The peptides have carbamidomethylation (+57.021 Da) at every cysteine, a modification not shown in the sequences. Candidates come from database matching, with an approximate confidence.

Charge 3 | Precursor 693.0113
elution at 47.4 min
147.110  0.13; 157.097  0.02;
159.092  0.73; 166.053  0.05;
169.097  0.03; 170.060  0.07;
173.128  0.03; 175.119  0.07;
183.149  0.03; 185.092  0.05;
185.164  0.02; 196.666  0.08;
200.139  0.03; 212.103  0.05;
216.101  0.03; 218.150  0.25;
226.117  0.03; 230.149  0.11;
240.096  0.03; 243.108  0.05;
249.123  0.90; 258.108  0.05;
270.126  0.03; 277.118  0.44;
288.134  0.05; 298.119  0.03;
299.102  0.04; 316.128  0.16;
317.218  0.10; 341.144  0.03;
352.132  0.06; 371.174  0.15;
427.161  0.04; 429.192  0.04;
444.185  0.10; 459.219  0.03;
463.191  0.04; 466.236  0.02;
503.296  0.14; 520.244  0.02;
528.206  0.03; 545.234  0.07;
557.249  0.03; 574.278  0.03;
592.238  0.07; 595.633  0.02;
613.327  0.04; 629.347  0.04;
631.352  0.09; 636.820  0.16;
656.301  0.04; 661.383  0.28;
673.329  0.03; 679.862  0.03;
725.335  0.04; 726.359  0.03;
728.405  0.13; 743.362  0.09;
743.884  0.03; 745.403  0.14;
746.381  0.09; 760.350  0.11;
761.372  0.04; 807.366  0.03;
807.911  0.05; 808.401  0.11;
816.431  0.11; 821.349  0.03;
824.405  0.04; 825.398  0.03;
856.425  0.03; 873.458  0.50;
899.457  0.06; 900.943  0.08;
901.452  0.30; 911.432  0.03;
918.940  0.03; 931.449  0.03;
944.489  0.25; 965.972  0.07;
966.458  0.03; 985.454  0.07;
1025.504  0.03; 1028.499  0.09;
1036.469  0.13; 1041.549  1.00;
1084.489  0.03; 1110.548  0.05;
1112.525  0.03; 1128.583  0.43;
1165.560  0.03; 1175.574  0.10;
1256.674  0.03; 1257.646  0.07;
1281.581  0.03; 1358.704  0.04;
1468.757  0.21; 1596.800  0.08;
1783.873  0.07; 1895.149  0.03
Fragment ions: 147.110 -> y(1) | 218.150 -> y(2) | 317.218 -> y(3) | 503.296 -> y(4) | 631.352 -> y(5) | 745.403 -> y(6) | 816.431 -> y(7) | 873.458 -> y(8) | 944.489 -> y(9) | 1041.549 -> y(10) | 1128.583 -> y(11) | 1256.674 -> y(12) | 807.911 -> y(15)^2+ | 900.943 -> y(16)^2+ | 277.118 -> b(2) | 463.191 -> b(3) | 592.238 -> b(4) | 821.349 -> b(6) | 1036.469 -> b(8) | 965.972 -> b(17)^2+ | 200.139 -> y(2)-H2O | 856.425 -> y(8)-NH3 | 1110.548 -> y(11)-H2O | 1468.757 -> y(14)-NH3 | 1596.800 -> y(15)-H2O | 1783.873 -> y(16)-NH3 | 931.449 -> b(7)-H2O | 249.123 -> a(2) | 157.097 -> internal SP-CO | 169.097 -> internal PA | 185.092 -> internal SP | 226.117 -> internal PAG | 230.149 -> internal TK | 240.096 -> internal EQ-H2O | 243.108 -> internal NQ | 258.108 -> internal EQ | 288.134 -> internal EW-CO | 298.119 -> internal EW-H2O | 316.128 -> internal EW | 444.185 -> internal WEQ | 545.234 -> internal WEQT | 159.092 -> Imm-W
Suggested sequence: FEWEQTKSPAGANQWVAK
Estimated probability: 0.99
Mods: none | Chemical formula: C95H137N25O28 | Calculated monoisotopic mass: 2076.0065 Da | Precursor mass error: +2.7 ppm | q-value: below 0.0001 | Protein: Catalase-peroxidase (katG, A0A8S8ZXI8) | Protein positions: 311-328 | Precursor neutral mass: 2076.012 Da | Order taken from the database: F1-E2, Q5-T6

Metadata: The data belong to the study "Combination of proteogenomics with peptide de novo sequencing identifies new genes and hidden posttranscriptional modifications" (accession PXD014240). Source organism: Sordaria macrospora. The enzyme used for digestion was trypsin.